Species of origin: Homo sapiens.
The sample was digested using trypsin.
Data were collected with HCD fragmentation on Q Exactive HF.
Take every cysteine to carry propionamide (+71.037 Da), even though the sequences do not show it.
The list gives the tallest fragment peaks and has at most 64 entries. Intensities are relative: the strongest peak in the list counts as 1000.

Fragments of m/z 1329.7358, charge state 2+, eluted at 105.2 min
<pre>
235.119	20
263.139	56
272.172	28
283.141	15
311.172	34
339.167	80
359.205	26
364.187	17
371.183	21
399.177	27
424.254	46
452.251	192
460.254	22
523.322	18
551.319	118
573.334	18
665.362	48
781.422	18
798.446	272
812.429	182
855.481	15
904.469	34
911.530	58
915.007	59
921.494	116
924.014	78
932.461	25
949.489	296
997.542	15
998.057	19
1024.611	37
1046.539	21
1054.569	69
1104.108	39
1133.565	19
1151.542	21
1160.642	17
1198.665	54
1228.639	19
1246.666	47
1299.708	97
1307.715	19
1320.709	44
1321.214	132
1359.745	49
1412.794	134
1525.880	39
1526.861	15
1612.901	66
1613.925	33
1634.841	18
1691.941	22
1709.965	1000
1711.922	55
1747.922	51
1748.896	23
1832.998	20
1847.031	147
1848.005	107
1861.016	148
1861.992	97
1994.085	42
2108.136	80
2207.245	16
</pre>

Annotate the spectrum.
mz,ion
235.12,int. HP
272.17,y2
311.17,a4
339.17,b4
359.21,y3
399.18,int. NFH
424.25,a5
452.25,b5
460.25,y4
523.32,a6
551.32,b6
573.33,y5
665.36,b7
781.42,y7-NH3
798.45,y7
812.43,b8
855.48,y15++
911.53,y8
915.01,y16-H2O++
921.49,a9
924.01,y16++
932.46,b9-NH3
949.49,b9
997.54,y17++
1024.61,y9
1046.54,b10
1054.57,y18++
1104.11,y19++
1133.57,b11
1160.64,y20++
1198.67,y10
1228.64,b12-H2O
1246.67,b12
1299.71,y11
1320.71,parent-H2O++
1321.21,parent-NH3++
1359.75,b13
1412.79,y12
1525.88,y13
1612.90,y14
1634.84,b15
1691.94,y15-H2O
1709.97,y15
1747.92,b16
1833.00,a17
1847.03,y16
1861.02,b17
1994.09,y17
2108.14,y18

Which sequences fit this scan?
[Gln->pyro-Glu]-QGGLLVNFHPSILTCLLPQLTSPR (secure)

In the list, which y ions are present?
y2, y3, y4, y5, y7, y8, y9, y10, y11, y12, y13, y14, y15, y16, y17, y18, y19 and y20.

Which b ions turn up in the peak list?
b4, b5, b6, b7, b8, b9, b10, b11, b12, b13, b15, b16 and b17.